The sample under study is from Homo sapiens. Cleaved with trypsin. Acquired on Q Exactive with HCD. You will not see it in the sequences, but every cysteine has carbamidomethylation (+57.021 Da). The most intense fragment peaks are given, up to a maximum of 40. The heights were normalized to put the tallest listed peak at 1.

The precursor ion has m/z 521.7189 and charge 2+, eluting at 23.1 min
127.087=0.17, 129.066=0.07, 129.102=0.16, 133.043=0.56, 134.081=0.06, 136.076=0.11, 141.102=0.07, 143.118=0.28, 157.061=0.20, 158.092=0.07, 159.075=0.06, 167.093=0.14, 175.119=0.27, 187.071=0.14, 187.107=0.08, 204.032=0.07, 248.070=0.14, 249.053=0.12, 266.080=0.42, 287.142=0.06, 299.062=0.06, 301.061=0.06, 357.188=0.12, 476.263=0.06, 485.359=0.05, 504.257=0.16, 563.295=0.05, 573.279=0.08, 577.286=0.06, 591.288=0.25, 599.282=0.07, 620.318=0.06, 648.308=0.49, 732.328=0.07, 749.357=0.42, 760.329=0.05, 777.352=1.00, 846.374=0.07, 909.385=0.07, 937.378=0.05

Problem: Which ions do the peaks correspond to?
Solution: 266.080 y2 +CS, 357.188 b3 +RAE, 504.257 b4 +F, 591.288 b5 +S, 648.308 b6 +G, 777.352 b7 +E, 937.378 b8 +C, 248.070 y2-H2O, 573.279 b5-H2O, 287.142 b5-H2O 2+, 760.329 b7-NH3, 476.263 a4, 563.295 a5, 620.318 a6, 749.357 a7, 909.385 a8, 159.075 GE-CO internal, 187.071 GE internal, 133.043 imm. C(cam)

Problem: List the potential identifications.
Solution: RAEFSGECS (confidence 99%)

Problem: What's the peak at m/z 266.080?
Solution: The peak at m/z 266.080 comes from y2, that is, the last 2 residues (CS), charge 1+.

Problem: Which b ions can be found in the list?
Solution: b3, b4, b5, b6, b7 and b8.